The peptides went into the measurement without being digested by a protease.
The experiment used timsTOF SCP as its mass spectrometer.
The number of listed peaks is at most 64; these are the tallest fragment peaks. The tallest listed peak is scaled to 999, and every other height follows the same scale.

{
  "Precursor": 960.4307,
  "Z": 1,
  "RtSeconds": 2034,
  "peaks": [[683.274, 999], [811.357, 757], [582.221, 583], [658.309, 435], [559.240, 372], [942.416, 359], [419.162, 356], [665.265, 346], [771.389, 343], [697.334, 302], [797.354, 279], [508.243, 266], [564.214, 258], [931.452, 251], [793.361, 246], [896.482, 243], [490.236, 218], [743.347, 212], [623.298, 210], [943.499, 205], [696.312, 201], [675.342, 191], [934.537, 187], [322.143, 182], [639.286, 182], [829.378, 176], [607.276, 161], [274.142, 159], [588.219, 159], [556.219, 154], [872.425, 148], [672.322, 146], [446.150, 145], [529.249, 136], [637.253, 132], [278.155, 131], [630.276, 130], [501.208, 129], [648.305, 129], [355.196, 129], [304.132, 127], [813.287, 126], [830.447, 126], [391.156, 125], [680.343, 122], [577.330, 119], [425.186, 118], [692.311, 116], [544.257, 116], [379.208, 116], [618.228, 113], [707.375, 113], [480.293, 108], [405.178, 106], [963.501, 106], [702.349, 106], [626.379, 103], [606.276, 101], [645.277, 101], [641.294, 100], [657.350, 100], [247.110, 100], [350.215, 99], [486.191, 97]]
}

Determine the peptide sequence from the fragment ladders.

At charge 1+, a precursor m/z of 960.4307 gives a neutral mass of 959.423 Da.

y ladder from the C-terminus, baseline water + proton = 19.018:
y2 278.155: +259.137 = maybe K + M; order not shown
y3 379.208: +101.053 = T
y4 508.243: +129.035 = E
y5 639.286: +131.043 = M
y6 696.312: +57.026 = G
y7 797.354: +101.042 = T
From the end of the y ladder to the whole peptide (MH+): 163.08 = Y

b-ion ladder, read starting at the N-terminus, from a single proton (1.007):
b 322.143: +321.136 = a gap of unknown composition
b 582.221: +260.078 = maybe E + M; order not shown
b 683.274: +101.053 = T
b 811.357: +128.083 = K
From: last b ion; to: whole peptide (MH+ - H2O); difference: 131.06 = M

Result: YTGMETKM, 959.409 Da (calculated).

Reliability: confident, 99%
Peaks accounted for: y2 (278.16), b3 (322.14), y3 (379.21), int. TGME (419.16), y4-H2O (490.24), y4 (508.24), b5-H2O (564.21), b5 (582.22), y5 (639.29), b6-H2O (665.27), b6 (683.27), y6 (696.31), b7-H2O (793.36), y7 (797.35), b7 (811.36), prec-H2O (942.42)